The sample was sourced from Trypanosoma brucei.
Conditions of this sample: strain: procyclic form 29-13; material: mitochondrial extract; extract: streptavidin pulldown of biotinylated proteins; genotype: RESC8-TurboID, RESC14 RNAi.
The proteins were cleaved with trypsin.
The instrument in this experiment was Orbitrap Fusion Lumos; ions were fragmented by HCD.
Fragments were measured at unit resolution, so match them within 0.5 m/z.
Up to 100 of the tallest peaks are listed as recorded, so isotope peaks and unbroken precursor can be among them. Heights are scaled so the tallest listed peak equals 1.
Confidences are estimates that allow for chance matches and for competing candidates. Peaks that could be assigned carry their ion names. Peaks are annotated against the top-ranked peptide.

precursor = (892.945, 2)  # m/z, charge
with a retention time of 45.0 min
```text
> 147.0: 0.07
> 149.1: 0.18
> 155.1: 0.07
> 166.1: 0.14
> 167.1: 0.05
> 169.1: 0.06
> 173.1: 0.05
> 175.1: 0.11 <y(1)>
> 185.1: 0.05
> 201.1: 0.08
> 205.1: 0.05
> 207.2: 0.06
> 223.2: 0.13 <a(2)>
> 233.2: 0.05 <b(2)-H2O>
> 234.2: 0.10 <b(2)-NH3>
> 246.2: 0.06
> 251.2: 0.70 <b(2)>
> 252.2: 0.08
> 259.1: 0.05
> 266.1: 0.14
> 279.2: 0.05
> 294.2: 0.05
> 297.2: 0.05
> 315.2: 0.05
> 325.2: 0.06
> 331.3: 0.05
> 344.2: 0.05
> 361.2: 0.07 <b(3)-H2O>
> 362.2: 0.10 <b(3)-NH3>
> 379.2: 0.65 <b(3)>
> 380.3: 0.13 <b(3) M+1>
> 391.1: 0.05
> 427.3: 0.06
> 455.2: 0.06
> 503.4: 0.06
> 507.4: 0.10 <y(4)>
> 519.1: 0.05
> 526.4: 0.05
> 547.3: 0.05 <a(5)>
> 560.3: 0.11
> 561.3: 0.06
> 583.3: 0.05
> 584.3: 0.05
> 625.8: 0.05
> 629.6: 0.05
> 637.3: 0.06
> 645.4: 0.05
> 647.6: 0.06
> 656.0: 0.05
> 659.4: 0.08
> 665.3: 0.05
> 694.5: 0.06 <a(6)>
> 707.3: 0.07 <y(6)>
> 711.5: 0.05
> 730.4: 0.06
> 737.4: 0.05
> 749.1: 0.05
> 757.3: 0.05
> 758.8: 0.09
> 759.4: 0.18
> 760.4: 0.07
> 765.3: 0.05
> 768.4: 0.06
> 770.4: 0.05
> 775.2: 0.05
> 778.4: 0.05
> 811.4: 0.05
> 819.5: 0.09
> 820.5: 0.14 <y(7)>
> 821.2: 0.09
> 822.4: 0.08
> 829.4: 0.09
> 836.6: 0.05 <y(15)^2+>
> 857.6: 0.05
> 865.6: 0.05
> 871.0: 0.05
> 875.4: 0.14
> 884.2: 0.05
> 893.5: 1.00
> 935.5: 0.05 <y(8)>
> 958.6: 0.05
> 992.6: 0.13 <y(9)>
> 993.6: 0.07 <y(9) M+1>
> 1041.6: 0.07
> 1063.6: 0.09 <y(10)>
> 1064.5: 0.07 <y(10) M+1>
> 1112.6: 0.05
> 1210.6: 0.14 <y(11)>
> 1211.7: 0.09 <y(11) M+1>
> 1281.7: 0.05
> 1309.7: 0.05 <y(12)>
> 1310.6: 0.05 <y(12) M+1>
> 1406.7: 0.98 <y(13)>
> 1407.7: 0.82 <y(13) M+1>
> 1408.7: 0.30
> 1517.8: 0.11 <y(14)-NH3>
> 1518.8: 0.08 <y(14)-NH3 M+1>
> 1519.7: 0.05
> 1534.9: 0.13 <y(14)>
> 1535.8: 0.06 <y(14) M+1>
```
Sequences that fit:
1) IHQPVFAGDLAEATC[Carbamidomethyl]R (high, 99%)
Formula: C77H121N23O24S | Calculated mass: 1783.8676 Da | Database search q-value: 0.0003 | Protein's organism: Trypanosoma brucei | Order not shown by the fragments: A11-E12, A13-C15